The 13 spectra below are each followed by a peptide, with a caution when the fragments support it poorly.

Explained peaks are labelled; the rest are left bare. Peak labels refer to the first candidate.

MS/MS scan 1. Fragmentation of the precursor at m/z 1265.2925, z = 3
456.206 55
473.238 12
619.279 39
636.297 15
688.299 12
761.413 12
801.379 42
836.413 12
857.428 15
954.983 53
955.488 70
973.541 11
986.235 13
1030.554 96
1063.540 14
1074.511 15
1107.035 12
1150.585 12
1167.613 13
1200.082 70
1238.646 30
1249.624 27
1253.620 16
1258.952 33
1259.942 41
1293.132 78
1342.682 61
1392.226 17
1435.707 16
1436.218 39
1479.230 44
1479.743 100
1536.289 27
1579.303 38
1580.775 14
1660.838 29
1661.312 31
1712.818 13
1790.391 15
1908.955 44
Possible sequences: unidentified
Precursor neutral mass: 3792.856 Da

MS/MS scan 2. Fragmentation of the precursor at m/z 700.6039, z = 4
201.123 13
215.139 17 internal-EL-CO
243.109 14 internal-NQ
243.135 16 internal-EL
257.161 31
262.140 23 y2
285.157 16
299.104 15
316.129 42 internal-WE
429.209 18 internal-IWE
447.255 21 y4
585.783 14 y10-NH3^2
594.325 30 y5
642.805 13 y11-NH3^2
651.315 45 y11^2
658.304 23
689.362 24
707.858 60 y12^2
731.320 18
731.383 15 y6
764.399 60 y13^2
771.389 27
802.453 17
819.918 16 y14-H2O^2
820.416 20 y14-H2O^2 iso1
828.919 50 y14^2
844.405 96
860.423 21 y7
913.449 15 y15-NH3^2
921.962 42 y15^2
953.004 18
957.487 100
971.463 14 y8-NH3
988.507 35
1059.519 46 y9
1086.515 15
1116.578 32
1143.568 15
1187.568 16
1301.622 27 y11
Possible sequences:
#1 (+26.02)-SMGGKEDLIWELLNQAQEHFGKDK (prob. 60%)
Precursor neutral mass: 2798.386 Da

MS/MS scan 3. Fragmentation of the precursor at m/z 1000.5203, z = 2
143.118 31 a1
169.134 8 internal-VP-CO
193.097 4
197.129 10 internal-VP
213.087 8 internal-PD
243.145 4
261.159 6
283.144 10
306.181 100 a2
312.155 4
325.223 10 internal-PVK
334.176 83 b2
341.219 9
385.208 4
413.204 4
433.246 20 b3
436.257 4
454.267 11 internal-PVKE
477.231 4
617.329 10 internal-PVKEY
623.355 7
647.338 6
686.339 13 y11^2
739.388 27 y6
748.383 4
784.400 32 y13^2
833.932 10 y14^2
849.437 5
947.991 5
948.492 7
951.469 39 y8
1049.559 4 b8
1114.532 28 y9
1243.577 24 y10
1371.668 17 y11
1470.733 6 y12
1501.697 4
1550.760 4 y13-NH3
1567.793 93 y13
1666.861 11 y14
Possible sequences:
#1 (+57.02)-LYVPVKEYPDFNFVGR (prob. 65%)
Precursor neutral mass: 1999.026 Da

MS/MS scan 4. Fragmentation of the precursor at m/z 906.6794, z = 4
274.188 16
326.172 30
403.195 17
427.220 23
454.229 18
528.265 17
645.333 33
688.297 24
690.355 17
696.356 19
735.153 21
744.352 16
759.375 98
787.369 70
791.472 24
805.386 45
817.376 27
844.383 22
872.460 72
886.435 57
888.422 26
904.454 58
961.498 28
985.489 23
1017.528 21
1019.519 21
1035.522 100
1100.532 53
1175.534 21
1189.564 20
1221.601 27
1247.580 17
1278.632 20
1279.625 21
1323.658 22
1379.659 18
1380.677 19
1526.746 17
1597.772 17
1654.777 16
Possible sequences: not identified
Precursor neutral mass: 3622.688 Da

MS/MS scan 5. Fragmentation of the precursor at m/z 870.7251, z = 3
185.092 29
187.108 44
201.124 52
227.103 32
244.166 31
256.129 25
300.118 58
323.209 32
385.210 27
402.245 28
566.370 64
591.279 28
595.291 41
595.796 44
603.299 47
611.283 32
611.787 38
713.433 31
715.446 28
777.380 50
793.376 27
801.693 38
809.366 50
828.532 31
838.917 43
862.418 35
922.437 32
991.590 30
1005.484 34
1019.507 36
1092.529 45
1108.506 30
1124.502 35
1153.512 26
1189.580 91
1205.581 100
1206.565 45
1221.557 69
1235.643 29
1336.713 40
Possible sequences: none found
Precursor neutral mass: 2609.153 Da

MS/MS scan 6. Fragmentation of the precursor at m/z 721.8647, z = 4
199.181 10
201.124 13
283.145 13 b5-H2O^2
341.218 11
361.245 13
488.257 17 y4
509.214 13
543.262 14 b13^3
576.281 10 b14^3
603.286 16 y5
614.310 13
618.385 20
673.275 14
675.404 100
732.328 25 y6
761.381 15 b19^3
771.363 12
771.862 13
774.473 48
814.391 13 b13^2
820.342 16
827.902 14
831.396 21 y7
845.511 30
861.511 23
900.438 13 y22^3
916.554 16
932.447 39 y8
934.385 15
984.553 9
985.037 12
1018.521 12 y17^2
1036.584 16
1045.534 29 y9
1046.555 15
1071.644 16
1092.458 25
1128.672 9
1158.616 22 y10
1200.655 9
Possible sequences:
#1 GKPNWEHLNEDLH(+57.02)VLITVEDAQNR (prob. 20%)
#2 GKPNWEHLNE(+57.02)DLHVLITVEDAQNR (prob. 5%)
#3 GKPNWEHLNED(+57.02)LHVLITVEDAQNR (prob. 5%)
The fragments leave the site open.
Precursor neutral mass: 2883.430 Da

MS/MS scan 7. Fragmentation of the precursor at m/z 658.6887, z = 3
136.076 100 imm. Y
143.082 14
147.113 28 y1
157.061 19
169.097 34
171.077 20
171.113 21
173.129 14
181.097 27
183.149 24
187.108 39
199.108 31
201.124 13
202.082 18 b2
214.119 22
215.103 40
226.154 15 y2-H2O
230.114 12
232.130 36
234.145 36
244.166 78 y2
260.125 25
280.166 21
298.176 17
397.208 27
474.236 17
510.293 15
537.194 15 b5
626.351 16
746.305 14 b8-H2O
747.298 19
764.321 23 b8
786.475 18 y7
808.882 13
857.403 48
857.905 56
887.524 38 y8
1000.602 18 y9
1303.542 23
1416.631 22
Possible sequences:
#1 (+57.02)-GSYGDLGGPIITTQVTIPK (prob. 35%)
Precursor neutral mass: 1973.044 Da

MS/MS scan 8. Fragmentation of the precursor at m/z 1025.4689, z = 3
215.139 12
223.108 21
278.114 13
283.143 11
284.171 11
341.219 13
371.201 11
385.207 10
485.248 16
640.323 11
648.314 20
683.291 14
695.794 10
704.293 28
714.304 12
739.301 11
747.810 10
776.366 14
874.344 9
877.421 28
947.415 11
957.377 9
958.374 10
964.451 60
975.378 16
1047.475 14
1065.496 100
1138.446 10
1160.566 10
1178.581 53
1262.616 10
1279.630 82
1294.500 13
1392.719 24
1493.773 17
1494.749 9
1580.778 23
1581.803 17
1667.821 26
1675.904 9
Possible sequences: no peptide assigned
Precursor neutral mass: 3073.385 Da

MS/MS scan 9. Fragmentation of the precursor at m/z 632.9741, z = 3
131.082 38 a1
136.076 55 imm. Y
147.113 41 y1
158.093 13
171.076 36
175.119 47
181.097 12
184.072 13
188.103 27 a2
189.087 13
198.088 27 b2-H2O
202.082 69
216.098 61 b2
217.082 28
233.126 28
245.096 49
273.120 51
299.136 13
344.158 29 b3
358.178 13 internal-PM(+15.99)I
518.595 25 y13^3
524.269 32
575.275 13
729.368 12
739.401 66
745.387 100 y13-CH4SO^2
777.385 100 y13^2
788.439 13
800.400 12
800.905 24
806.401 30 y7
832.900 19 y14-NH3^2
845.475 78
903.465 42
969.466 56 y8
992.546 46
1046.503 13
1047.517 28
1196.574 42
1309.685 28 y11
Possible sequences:
#1 (+57.02)-TGQPM(+15.99)INLYTDRETGK (prob. 35%)
Precursor neutral mass: 1895.900 Da

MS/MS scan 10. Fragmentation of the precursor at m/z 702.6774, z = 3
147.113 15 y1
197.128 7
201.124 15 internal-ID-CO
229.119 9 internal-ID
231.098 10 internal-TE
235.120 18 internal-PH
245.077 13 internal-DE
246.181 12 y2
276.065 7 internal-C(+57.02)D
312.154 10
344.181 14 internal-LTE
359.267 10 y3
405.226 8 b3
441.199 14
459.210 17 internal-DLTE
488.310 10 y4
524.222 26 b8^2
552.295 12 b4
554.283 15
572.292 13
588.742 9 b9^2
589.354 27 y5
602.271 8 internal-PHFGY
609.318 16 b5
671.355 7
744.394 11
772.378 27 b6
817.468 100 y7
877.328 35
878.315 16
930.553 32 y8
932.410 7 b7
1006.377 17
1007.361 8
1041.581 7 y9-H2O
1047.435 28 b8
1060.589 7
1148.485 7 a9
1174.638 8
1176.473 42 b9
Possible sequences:
#1 (+57.02)-IPHFGYC(+57.02)DEIDLTELVK (prob. 50%)
#2 IPH(+57.02)FGYC(+57.02)DEIDLTELVK (prob. 25%)
The fragments leave the site open.
Precursor neutral mass: 2105.010 Da

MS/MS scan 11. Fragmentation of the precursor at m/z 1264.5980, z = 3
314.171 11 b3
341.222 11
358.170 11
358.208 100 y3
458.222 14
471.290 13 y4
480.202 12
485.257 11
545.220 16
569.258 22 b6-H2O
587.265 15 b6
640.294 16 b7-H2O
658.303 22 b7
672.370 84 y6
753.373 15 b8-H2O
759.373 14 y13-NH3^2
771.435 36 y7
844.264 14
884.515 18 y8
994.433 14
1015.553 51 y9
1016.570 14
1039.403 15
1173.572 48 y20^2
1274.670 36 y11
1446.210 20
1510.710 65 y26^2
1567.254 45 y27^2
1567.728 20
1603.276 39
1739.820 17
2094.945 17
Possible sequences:
#1 EAISDAALEATEN(+0.98)EPLNKETEEMC(+57.02)VMLVSNLPNK with an M+1 precursor (prob. 80%)
#2 EAISDAALEATENEPLNKETEEMC(+57.02)VMLVSNLPNK with an M+2 precursor (prob. 5%)
The extra dalton could be deamidation or an isotope peak.
From protein: Zinc finger protein 638 (ZNF638, Q14966); Species: Homo sapiens; Precursor neutral mass: 3790.772 Da (M+1 peak)

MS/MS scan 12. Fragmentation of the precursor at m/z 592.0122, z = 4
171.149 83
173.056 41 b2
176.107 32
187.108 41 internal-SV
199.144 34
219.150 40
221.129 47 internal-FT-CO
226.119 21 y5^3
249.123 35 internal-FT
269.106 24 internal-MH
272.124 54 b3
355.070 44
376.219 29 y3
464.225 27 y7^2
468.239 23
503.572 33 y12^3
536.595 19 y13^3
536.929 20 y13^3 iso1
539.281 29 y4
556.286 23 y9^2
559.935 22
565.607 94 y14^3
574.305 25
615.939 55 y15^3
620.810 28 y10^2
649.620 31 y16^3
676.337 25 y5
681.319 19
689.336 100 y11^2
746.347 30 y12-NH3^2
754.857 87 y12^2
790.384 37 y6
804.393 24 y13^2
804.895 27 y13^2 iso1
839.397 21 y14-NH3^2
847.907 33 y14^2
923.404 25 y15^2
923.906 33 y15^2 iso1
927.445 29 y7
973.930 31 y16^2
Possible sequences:
#1 GDVFTC(+47.98)SVMHEALHNHYTQK (prob. 90%)
Modifications: trioxidation on C6; Mass error: -2.8 ppm; Precursor neutral mass: 2364.020 Da

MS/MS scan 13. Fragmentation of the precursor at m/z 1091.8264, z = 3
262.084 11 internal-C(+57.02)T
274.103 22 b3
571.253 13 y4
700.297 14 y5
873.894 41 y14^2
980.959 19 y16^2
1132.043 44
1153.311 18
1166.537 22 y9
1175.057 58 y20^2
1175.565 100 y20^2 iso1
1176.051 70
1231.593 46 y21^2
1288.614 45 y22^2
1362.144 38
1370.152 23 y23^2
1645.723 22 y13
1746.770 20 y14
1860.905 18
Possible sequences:
#1 SADC(+57.02)TYNLSSTLTLTSTQYNSHKEYTC(+57.02)K (prob. 90%)
Modifications: carbamidomethylation on C4 and carbamidomethylation on C27; Mass error: -0.9 ppm; Precursor neutral mass: 3272.457 Da

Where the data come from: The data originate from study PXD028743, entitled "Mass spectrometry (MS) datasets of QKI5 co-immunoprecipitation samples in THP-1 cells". The sample under study is from Homo sapiens. Experimental condition: strain: THP-1; material: nuclear lysate; treatment: anti-QKI5 immunoprecipitation. The proteins had been digested by trypsin. Run on Q Exactive, fragmented with HCD.